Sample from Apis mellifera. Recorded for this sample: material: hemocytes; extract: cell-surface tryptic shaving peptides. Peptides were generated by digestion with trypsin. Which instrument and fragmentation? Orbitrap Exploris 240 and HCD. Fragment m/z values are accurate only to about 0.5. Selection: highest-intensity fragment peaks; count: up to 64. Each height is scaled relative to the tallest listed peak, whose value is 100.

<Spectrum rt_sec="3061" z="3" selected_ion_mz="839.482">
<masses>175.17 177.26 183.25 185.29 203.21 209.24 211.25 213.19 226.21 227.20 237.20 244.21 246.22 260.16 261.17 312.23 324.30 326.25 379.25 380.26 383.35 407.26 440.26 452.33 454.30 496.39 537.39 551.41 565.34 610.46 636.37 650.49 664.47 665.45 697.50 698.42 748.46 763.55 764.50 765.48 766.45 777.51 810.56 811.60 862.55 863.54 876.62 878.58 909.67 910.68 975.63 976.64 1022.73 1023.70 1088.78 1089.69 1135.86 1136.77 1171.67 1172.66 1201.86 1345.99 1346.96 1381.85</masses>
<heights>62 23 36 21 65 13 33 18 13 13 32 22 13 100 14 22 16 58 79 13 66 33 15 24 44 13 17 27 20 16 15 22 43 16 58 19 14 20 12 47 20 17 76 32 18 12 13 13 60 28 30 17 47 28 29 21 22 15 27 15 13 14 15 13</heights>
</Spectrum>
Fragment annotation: 246.22 [y2+ +VK], 383.35 [y3+ +H], 496.39 [y4+ +I], 610.46 [y5+ +N], 697.50 [y6+ +S], 810.56 [y7+ +L], 909.67 [y8+ +V], 1022.73 [y9+ +L], 1135.86 [y10+ +L], 1345.99 [y12+ +PL], 203.21 [b2+ +AM], 260.16 [b3+ +G], 407.26 [b4+ +F], 1171.67 [b11+], 1381.85 [b13+ +PL], 175.17 [a2+], 379.25 [a4+], 698.42 [y6+ M+1], 811.60 [y7+ M+1], 1023.70 [y9+ M+1], 1136.77 [y10+ M+1], 1172.66 [b11+ M+1]
Best hit: AMGFPLDKPVDPLLLVLSNIHVK (prob. 0.99)
Formula: C118H194N28O30S | Monoisotopic mass: 2515.4236 Da | Bond coverage: 13 of 22 | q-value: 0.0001 | Species: Apis mellifera | Neutral mass: 2515.424 Da | Order not shown by the fragments: A1-M2, P5-D11, P12-L13, V22-K23